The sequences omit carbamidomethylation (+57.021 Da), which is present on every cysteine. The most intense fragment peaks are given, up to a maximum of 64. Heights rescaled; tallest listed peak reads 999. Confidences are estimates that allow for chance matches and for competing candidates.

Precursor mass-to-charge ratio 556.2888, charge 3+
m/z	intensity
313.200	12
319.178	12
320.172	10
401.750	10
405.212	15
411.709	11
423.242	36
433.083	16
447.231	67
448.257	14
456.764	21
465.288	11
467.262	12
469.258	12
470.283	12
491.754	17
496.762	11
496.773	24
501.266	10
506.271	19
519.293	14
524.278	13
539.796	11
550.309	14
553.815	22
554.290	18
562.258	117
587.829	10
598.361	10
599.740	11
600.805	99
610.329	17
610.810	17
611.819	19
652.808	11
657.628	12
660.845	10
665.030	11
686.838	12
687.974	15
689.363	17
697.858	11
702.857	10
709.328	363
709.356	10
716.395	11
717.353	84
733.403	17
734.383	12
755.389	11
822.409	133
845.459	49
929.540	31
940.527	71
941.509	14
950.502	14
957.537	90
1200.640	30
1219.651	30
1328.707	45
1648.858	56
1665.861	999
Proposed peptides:
1. (pyro)-QNLKSYKIFDQSGR, 99%
PTMs: cyclisation to pyroglutamate on the N-terminus
Chemical formula: C74H115N21O23
Theoretical neutral mass: 1665.8475 Da
Error: -1.7 ppm
Protein match: T9SS C-terminal target domain-containing protein (D1632_13610, A0A3M7L9H3)
Taxon: Chryseobacterium nematophagum
Measured neutral mass: 1665.845 Da
Residues the ladder does not order: Q1-L3, S12-R14
Interpreted peaks: 709.328 [y6], 822.409 [y7], 562.258 [y5], 600.805 [y10(2+)], 717.353 [b6], 940.527 [b8-H2O], 447.231 [y4], 845.459 [b7], 1328.707 [y11], 554.290 [b5], 610.810 [b10(2+)], 689.363 [a6], 950.502 [y8], 941.509 [b8-NH3], 319.178 [y3], 467.262 [b4], 411.709 [y7(2+)], 709.356 [b12-H2O(2+)]

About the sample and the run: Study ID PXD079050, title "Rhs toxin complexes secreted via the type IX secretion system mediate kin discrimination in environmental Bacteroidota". The specimen is from Chryseobacterium nematophagum. Cleavage enzyme: trypsin. The measurements were made on timsTOF HT.